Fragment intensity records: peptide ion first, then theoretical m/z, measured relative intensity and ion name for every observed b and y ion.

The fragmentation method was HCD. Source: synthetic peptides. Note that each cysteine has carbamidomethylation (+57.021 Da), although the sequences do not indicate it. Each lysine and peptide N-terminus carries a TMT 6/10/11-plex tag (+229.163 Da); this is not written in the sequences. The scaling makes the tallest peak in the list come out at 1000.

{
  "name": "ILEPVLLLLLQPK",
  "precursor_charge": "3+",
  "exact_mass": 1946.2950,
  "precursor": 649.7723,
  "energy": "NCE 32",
  "Mz": [237.168, 376.276, 456.338, 473.328, 585.381, 601.387, 714.471, 781.502, 827.555, 894.586, 940.639, 1007.670, 1120.754, 1233.838],
  "int": [20, 100, 10, 1000, 80, 160, 140, 240, 70, 420, 20, 250, 100, 30],
  "ann": ["y2++", "y1", "b2", "y2", "b3", "y3", "y4", "b5", "y5", "b6", "y6", "b7", "b8", "b9"]
}

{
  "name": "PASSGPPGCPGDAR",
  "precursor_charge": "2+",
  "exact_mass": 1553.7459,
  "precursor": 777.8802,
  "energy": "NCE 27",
  "Mz": [175.119, 246.156, 398.260, 485.292, 515.257, 572.324, 629.346, 675.288, 829.362, 880.473, 926.415, 983.436, 1040.503, 1070.468, 1157.500, 1228.537, 1309.604, 1380.641],
  "int": [50, 1000, 70, 70, 60, 70, 110, 20, 20, 30, 80, 50, 100, 50, 30, 20, 370, 20],
  "ann": ["y1", "y2", "b2", "b3", "y5", "b4", "b5", "y6", "y8", "b8", "y9", "y10", "b9", "y11", "y12", "y13", "b12", "b13"]
}

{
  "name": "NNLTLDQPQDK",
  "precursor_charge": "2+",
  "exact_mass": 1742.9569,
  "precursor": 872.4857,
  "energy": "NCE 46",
  "Mz": [344.213, 376.276, 458.256, 491.303, 571.340, 619.361, 672.388, 716.414, 785.472, 844.473, 900.499, 1028.557],
  "int": [780, 700, 1000, 160, 380, 60, 220, 230, 50, 10, 180, 10],
  "ann": ["b1", "y1", "b2", "y2", "b3", "y3", "b4", "y4", "b5", "y5", "b6", "b7"]
}

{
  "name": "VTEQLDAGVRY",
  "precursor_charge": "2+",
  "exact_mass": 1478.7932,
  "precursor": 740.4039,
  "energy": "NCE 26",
  "Mz": [329.239, 338.182, 430.286, 494.272, 559.329, 565.309, 649.867, 680.336, 687.387, 793.420, 800.472, 915.498, 921.479, 986.536, 1043.557, 1050.521, 1142.625, 1151.569],
  "int": [160, 20, 40, 20, 110, 1000, 210, 30, 70, 30, 60, 930, 80, 60, 80, 40, 50, 220],
  "ann": ["b1", "y2", "b2", "y4", "b3", "y5", "b10++", "y6", "b4", "y7", "b5", "b6", "y8", "b7", "b8", "y9", "b9", "y10"]
}

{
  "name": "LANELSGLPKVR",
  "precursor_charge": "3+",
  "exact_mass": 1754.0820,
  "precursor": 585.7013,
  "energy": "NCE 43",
  "Mz": [175.119, 274.187, 343.254, 364.753, 414.291, 421.295, 449.805, 493.321, 528.334, 549.863, 631.445, 657.377, 671.406, 706.925, 728.498, 741.458, 770.461, 790.992, 841.582, 857.493, 898.604, 914.514, 985.636, 1027.599, 1098.720, 1227.762, 1341.805, 1412.842],
  "int": [910, 110, 680, 390, 490, 70, 80, 110, 700, 200, 30, 1000, 110, 200, 430, 80, 160, 100, 30, 110, 150, 280, 300, 110, 130, 40, 40, 30],
  "ann": ["y1", "y2", "b1", "y4++", "b2", "y5++", "y6++", "y7++", "b3", "y8++", "y3", "b4", "y10++", "y11++", "y4", "b10++", "b5", "b11++", "y5", "b6", "y6", "b7", "y7", "b8", "y8", "y9", "y10", "y11"]
}

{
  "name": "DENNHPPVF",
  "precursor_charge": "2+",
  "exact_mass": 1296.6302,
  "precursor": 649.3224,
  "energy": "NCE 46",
  "Mz": [166.086, 265.155, 345.197, 362.207, 459.260, 474.240, 588.283, 702.326, 839.385],
  "int": [110, 120, 360, 210, 200, 380, 670, 1000, 70],
  "ann": ["y1", "y2", "b1", "y3", "y4", "b2", "b3", "b4", "b5"]
}

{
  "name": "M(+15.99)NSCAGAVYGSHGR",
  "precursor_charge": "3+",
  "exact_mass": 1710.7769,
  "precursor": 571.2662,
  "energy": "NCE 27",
  "Mz": [175.119, 185.103, 228.619, 232.140, 257.130, 338.662, 369.199, 388.196, 423.714, 452.225, 456.231, 487.744, 491.249, 513.253, 578.281, 676.316, 738.311, 740.829, 775.385, 809.348, 846.422, 866.370, 903.443, 937.407, 974.480, 1036.475],
  "int": [20, 20, 20, 50, 40, 390, 30, 250, 70, 130, 80, 50, 40, 550, 70, 1000, 100, 30, 310, 110, 90, 210, 190, 450, 60, 150],
  "ann": ["y1", "y3++", "y4++", "y2", "y5++", "y6++", "y3", "y7++", "y8++", "y9++", "y4", "y10++", "b2", "y5", "b3", "y6", "b4", "b12++", "y7", "b5", "y8", "b6", "y9", "b7", "y10", "b8"]
}